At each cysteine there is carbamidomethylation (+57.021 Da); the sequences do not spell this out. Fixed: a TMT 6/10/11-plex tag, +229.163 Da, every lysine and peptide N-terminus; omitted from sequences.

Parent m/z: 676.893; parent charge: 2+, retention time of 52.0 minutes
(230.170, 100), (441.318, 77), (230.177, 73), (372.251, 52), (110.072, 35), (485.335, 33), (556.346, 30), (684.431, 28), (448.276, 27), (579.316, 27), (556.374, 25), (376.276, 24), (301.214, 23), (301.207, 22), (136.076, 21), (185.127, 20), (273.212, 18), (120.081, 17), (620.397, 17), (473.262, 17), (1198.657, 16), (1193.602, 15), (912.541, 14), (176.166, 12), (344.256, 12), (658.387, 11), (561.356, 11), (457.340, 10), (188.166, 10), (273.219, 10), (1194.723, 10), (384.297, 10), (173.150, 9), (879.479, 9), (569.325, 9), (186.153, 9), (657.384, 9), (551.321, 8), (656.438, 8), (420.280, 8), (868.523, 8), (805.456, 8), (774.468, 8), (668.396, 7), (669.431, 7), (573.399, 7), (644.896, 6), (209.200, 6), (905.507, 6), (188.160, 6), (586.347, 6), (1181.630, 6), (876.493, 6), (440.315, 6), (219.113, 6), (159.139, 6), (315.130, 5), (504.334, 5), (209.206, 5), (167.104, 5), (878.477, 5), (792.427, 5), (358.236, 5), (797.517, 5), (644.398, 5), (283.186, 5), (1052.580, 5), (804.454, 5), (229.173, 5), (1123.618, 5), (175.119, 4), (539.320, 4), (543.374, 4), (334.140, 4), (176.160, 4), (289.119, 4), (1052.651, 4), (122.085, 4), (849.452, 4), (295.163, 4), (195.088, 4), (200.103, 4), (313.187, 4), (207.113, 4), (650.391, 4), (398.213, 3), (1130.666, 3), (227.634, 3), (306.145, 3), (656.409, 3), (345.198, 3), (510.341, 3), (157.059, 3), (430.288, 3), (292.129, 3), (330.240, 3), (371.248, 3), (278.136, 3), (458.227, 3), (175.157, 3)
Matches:
1) AFMVNGQK (0.98)
Modifications: only the fixed ones | Elemental formula: C55[13C]8H103N13[15N]2O15S | Share of listed intensity explained: 26% | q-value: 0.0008 | Protein: Protein regulator of cytokinesis 1 (PRC1, O43663) | Location: 420-427 | Observed mass: 1351.771 Da
What each peak is:
y1: 376.28
y2: 504.33
y3: 561.36
y5: 774.47
y6: 905.51
y7: 1052.58
b1: 301.21
b2: 448.28
b3: 579.32
b5: 792.43
b6: 849.45
y4-H2O: 657.38
a1: 273.21
a2: 420.28
a3: 551.32
imm F: 120.08
cleaved tag: 230.17

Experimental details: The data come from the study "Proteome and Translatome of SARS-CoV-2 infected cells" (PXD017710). Taxon: Homo sapiens. Conditions of this sample: run type: fraction series; material: cells; fraction: 7. Protease: trypsin. Tandem mass spectra were obtained on Q Exactive HF by means of HCD fragmentation.